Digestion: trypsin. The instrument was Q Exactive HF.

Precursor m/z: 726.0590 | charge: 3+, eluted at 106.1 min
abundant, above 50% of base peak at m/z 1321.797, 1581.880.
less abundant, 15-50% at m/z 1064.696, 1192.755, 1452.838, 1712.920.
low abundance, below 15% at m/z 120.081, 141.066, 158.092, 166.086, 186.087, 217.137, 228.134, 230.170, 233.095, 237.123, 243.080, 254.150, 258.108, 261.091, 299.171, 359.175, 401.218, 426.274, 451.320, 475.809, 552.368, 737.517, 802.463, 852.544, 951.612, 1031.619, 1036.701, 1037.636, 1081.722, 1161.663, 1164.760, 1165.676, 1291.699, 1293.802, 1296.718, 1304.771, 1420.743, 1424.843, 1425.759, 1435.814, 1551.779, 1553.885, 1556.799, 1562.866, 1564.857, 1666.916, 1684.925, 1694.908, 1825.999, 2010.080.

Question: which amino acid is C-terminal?
Phenylalanine (F).

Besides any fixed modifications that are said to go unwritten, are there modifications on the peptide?
Yes, this peptide has a TMTpro tag on the N-terminus and a TMTpro tag on K1.

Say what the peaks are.
y1 = 166.086, y2 = 237.123, b1 = 737.517, b2 = 852.544, b3 = 951.612, b4 = 1064.696, b5 = 1192.755, b6 = 1321.797, b7 = 1452.838, b8 = 1581.880, b9 = 1712.920, b10 = 1825.999, b6-NH3 = 1304.771, b7-NH3 = 1435.814, b8-NH3 = 1564.857, b9-H2O = 1694.908, a4 = 1036.701, a5 = 1164.760, a6 = 1293.802, a7 = 1424.843, a8 = 1553.885, a9 = 1684.925, int(NA-CO) = 158.092, int(NA) = 186.087, int(LN) = 228.134, int(EM-CO) = 233.095, int(EM-H2O) = 243.080, int(QE) = 258.108, int(EM) = 261.091, int(LNA) = 299.171, int(MLN) = 359.175, imm F = 120.081

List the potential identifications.
[TMTpro]-K[TMTpro]DVLQEMEMLNAF
Estimated confidence: 99%
Also possible: none in contention

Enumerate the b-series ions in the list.
b1, b2, b3, b4, b5, b6, b7, b8, b9 and b10.